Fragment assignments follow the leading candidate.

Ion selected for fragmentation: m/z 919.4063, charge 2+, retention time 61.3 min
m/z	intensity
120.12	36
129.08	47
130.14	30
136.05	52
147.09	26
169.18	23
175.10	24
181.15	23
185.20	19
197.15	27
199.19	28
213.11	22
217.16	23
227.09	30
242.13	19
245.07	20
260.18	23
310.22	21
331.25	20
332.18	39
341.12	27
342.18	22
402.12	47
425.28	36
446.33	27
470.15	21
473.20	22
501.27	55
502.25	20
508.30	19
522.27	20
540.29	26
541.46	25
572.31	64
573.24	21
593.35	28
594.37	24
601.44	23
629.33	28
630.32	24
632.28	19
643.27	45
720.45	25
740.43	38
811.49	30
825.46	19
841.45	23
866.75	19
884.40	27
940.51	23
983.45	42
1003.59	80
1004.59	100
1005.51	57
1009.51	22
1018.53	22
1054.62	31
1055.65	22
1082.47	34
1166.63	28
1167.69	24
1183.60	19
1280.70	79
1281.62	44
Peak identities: 120.12 -> immonium F, 129.08 -> y1-H2O, 147.09 -> y1, 199.19 -> a2, 227.09 -> b2, 242.13 -> y2-H2O, 260.18 -> y2, 310.22 -> b3-H2O, 331.25 -> y3, 425.28 -> b4-H2O, 446.33 -> y4, 540.29 -> b5-H2O, 593.35 -> y5, 740.43 -> y6, 811.49 -> y7, 940.51 -> y8, 1054.62 -> y9, 1055.65 -> y9 13C, 1183.60 -> y10, 1280.70 -> y11, 1281.62 -> y11 13C
Potential peptides: {"EPTDDPENEAFFDALK": "99%"}
Elemental formula: C81H116N18O31; Monoisotopic mass: 1836.8054 Da; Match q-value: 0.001; Neutral mass: 1836.798 Da; Order taken from the database: E1-P2, T3-D5

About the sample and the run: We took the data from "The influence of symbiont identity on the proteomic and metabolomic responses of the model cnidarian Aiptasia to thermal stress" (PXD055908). Sample species: Exaiptasia diaphana. The study asks how the identity of the dinoflagellate symbiont (native Breviolum minutum versus non-native Symbiodinium microadriaticum or Durusdinium trenchii) shapes the host proteome and metabolome response of the anemone Aiptasia to heat stress. Inoculated anemones were kept at control temperature or ramped to 32 °C, with 5 replicate jars per symbiont and temperature, and the host fraction was analysed. Cleaved with trypsin. The instrument in this experiment was Orbitrap Fusion Lumos; ions were fragmented by HCD. Fragments were measured at unit resolution, so match them within 0.5 m/z.